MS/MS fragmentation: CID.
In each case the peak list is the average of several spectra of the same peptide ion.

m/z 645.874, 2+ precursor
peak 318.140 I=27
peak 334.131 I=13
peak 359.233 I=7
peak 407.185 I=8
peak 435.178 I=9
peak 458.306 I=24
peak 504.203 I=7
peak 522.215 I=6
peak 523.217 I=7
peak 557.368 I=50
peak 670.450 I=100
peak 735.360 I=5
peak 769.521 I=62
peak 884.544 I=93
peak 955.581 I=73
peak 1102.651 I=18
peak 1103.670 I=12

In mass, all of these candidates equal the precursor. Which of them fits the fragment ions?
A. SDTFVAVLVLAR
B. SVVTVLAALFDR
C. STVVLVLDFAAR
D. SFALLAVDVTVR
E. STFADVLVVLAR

(E)

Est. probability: 99%
Peak labels: b3-H2O = 318.140, FAD internal = 334.131, y3 = 359.233, b4 = 407.185, TFAD internal = 435.178, y4 = 458.306, b5-H2O = 504.203, b5 = 522.215, y5 = 557.368, y6 = 670.450, y7 = 769.521, y8 = 884.544, y9 = 955.581, y10 = 1102.651, y10 13C = 1103.670